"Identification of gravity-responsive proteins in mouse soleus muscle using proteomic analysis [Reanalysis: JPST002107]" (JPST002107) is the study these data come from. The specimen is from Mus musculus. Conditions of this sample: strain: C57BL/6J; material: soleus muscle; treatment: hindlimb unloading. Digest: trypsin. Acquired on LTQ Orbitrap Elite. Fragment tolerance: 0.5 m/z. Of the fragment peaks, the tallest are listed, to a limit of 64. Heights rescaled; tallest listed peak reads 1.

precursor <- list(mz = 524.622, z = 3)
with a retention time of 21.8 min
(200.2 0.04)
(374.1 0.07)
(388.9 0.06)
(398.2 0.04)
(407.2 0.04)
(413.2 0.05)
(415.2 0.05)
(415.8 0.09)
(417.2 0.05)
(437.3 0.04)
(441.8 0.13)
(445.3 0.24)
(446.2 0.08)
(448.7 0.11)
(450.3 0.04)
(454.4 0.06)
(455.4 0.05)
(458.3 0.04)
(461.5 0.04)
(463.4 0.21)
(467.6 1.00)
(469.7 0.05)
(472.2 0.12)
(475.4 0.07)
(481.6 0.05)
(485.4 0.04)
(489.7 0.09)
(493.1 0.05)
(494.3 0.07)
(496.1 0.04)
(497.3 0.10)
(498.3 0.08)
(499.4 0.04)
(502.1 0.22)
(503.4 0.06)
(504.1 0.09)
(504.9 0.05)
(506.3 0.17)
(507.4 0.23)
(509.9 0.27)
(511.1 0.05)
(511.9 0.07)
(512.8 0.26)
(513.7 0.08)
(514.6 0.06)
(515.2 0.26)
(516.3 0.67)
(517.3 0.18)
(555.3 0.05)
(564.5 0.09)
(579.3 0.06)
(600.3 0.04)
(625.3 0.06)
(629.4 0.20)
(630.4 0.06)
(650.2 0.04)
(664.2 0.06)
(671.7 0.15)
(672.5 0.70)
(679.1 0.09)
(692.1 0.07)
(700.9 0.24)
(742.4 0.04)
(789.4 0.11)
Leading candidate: (cam)-NTKKEGDLLAAQAR
Probability correct: 65%
Next best: NTK(cam)KEGDLLAAQAR [5%]; NTKK(cam)EGDLLAAQAR [5%]; anything else [25%]
Neutral mass: 1570.844 Da
Fragment matches (first sequence):
374.1	y3
415.8	b7^2+
445.3	y4
446.2	y4 isotope
463.4	b8-18^2+
467.6	y13^3+
472.2	b8^2+
516.3	y5
517.3	y5 isotope
564.5	b10^2+
629.4	y6
630.4	y6 isotope
700.9	y13^2+
742.4	y7